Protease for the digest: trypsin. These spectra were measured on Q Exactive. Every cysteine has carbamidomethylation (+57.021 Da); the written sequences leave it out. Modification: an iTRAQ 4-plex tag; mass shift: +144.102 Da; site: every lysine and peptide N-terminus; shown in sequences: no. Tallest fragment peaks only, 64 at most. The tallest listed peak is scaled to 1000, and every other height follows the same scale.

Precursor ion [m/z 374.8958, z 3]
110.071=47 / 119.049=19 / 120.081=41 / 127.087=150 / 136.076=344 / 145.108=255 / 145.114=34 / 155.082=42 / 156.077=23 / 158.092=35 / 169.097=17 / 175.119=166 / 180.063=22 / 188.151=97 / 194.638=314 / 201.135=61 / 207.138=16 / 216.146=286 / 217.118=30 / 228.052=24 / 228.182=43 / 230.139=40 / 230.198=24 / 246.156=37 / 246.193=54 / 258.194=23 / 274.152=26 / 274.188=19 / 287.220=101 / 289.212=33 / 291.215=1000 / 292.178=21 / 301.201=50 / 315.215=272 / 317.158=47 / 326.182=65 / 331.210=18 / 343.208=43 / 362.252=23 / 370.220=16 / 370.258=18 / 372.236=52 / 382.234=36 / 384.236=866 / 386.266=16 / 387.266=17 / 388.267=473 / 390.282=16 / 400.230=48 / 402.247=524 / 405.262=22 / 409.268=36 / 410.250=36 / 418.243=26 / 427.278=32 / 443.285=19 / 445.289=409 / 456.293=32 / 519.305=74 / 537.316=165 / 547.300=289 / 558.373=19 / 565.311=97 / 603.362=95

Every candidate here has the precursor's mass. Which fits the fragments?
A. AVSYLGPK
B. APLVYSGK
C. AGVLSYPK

A

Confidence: 99%
Peak annotations: 127.087 = internal-GP-CO, 136.076 = imm. Y, 145.108 = cleaved tag, 155.082 = internal-GP, 188.151 = a1, 194.638 = y2²⁺, 216.146 = b1, 274.188 = y1-NH3, 287.220 = a2, 291.215 = y1, 315.215 = b2, 370.258 = y2-H2O, 384.236 = b3-H2O, 388.267 = y2, 402.247 = b3, 427.278 = y3-H2O, 445.289 = y3, 537.316 = a4, 547.300 = b4-H2O, 558.373 = y4, 565.311 = b4